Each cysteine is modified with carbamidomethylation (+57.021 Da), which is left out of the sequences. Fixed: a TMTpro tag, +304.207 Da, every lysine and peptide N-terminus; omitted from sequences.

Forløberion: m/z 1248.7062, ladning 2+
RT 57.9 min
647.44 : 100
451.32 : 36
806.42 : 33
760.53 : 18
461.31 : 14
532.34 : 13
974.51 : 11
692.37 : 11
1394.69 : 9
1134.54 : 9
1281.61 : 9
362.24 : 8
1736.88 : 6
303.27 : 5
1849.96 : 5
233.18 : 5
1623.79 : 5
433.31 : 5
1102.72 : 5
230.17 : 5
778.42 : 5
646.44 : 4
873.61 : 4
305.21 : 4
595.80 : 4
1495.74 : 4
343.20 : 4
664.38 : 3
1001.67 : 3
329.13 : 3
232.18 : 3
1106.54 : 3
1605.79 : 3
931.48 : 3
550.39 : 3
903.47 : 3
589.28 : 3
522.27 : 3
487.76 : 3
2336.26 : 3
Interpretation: GVACNPACFITQLLPVK
Conf.: confident, 99%
Theoretical neutral mass: 2495.3890 Da | Precursor error: +3.6 ppm | Intensity explained: 90% | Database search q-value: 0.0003 | Taxon: Homo sapiens | Residues the ladder does not order: none
Fragment matches: 451.32 -> y1; 550.39 -> y2; 647.44 -> y3; 760.53 -> y4; 873.61 -> y5; 1001.67 -> y6; 1102.72 -> y7; 362.24 -> b1; 461.31 -> b2; 532.34 -> b3; 692.37 -> b4; 806.42 -> b5; 903.47 -> b6; 974.51 -> b7; 1134.54 -> b8; 1281.61 -> b9; 1394.69 -> b10; 1495.74 -> b11; 1623.79 -> b12; 1736.88 -> b13; 1849.96 -> b14; 1605.79 -> b12-H2O; 433.31 -> a2; 664.38 -> a4; 778.42 -> a5; 1106.54 -> a8; 329.13 -> int PAC; 343.20 -> int ITQ; 589.28 -> int PACFI; 305.21 -> cleaved tag

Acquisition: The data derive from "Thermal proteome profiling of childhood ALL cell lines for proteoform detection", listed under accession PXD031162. The sample material stems from Homo sapiens. The proteins underwent trypsin digestion. Instrument: Q Exactive HF (fragmentation by HCD).